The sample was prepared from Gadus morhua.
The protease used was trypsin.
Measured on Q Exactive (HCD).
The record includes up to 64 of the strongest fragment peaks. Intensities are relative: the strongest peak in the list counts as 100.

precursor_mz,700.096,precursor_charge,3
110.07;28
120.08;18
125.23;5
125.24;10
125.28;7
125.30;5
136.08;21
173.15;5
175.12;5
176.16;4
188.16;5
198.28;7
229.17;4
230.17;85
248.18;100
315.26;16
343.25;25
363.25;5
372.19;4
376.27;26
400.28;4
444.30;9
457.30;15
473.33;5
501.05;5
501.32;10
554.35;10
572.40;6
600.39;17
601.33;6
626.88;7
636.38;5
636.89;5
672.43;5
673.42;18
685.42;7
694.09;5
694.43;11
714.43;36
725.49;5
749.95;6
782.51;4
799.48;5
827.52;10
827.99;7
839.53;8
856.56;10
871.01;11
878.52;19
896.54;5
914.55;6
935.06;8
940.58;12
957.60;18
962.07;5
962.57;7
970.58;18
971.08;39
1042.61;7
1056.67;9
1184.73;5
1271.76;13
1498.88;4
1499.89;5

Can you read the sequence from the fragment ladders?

Precursor (3+) at m/z 700.096: neutral mass 2097.266 Da.

With water plus a proton (19.018) as the starting point, the y ladder from the C-terminus reads:
y1 376.27: +357.25 = K(+229.16)
y(n) 856.56: +480.29 = a stretch that the mass alone does not identify
y(n) 957.60: +101.04 = T
y(n) 1056.67: +99.07 = V
y(n) 1184.73: +128.06 = Q
y(n) 1271.76: +87.03 = S
y(n) 1498.88: +227.12 = a mass that would fit A + R, or L/I + N, or Q + V
The last y ion falls 599.39 short of MH+, which corresponds to a stretch that the mass alone does not identify

Reading from the N-terminal end, the b series starts at a proton (1.007):
b1 343.25: +342.24 = L/I with the terminal +229.16
b2 444.30: +101.05 = T
b3 501.32: +57.02 = G
b4 600.39: +99.07 = V
b5 714.43: +114.04 = N
b6 827.52: +113.09 = L/I
b7 914.55: +87.03 = S
b8 1042.61: +128.06 = Q

These singly charged ions give only part of the sequence: [TMT6plex]-LTGVNLSQVT<gap 480.29>K[TMT6plex]. Any L could be I.

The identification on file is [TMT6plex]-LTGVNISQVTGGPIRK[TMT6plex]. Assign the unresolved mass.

480.29: GGPIR, 480.281 by calculation
The peptide's calculated mass is 2097.268 Da.

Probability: 99%
Matched peaks:
whole tag	230.17
b5	714.43
y1	376.27
b1	343.25
y15++	878.52
y7	957.60
b4	600.39
a1	315.26
y10	1271.76
y7-NH3	940.58
prec-NH3+++	694.43
b3	501.32
b6	827.52
y6	856.56
b2	444.30
y8	1056.67
y6-NH3	839.53
y14++	827.99
b8	1042.61
a4	572.40
b7	914.55
y12++	749.95
b7-H2O	896.54
y12 isotope	1499.89
y10++ isotope	636.89
y4-NH3++	363.25
y10++	636.38
y4-NH3	725.49
prec-H2O+++	694.09
y13++	799.48
y9	1184.73
a3	473.33
y5-NH3	782.51
y12	1498.88
y5++	400.28
int. TGVN	372.19